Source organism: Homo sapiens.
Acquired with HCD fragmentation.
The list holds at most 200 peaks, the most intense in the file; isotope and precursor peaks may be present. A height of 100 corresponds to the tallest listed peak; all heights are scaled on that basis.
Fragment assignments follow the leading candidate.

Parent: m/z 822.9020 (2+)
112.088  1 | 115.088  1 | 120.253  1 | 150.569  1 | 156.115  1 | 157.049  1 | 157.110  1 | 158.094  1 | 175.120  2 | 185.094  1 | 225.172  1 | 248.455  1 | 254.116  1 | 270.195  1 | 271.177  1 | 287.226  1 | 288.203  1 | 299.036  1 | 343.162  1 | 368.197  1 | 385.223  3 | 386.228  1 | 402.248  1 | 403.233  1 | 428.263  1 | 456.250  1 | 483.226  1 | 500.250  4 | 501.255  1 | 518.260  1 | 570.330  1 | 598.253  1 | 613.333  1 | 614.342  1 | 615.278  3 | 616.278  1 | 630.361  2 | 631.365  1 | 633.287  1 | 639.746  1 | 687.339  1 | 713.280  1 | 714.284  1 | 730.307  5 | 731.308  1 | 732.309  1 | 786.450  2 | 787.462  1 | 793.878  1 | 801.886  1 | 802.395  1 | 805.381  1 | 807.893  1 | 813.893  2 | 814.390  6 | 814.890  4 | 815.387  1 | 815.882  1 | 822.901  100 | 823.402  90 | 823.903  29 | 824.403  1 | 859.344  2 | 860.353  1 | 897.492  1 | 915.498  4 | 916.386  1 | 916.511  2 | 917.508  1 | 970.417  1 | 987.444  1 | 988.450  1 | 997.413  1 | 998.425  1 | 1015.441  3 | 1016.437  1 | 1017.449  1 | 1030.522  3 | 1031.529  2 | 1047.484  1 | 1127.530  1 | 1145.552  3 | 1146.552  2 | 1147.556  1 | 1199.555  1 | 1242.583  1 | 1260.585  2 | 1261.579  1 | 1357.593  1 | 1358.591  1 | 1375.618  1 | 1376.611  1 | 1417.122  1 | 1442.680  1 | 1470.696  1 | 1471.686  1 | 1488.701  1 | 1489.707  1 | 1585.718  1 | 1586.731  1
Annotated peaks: y1 (175.120); y2 (288.203); y6 (630.361); y8 (786.450); y9 (915.498); y10 (1030.522); y11 (1145.552); y12 (1260.585); y13 (1375.618); y14 (1488.701); b2 (270.195); b3 (385.223); b4 (500.250); b5 (615.278); b6 (730.307); b7 (859.344); b9 (1015.441); b13 (1357.593); b14 (1470.696); y1-H2O (157.110); y1-NH3 (158.094); y2-NH3 (271.177); y4-H2O (428.263); y6-NH3 (613.333); y9-H2O (897.492); y11-H2O (1127.530); b3-NH3 (368.197); b4-NH3 (483.226); b5-NH3 (598.253); b6-NH3 (713.280); a9 (987.444); a14 (1442.680); parent-H2O²⁺ (813.893); parent-NH3²⁺ (814.390); parent²⁺ (822.901); internal PS (185.094); internal PSSA (343.162); internal PSSAL (456.250); Imm-R-NH3 (112.088); b3+i (386.228); b4+i (501.255); y6-NH3+i (614.342); b5+i (616.278); y6+i (631.365); b6-NH3+i (714.284); b6+i (731.308); b6+2i (732.309); parent-NH3²⁺+i (814.890); parent-NH3²⁺+2i (815.387); parent-NH3²⁺+3i (815.882); parent²⁺+i (823.402); parent²⁺+2i (823.903); parent²⁺+3i (824.403); b7+i (860.353); a9+i (988.450); b9+i (1016.437); b9+2i (1017.449); y10+i (1031.529); y11+i (1146.552); y11+2i (1147.556); y12+i (1261.579); b13+i (1358.591); y13+i (1376.611); y14+i (1489.707)
First choice: RLDDDDEGVPSSALR, very strong
Modifications: none; Elemental formula: C66H109N21O28; Monoisotopic mass: 1643.7751 Da; Mass error: +8.7 ppm; Cleavages seen: 10 of 14; From protein: Cyclin-dependent kinase 5 (CDK5, Q00535); Residues: 36-50; Neutral mass: 1643.789 Da; Stretches of unproven order: G8-V9, P10-A13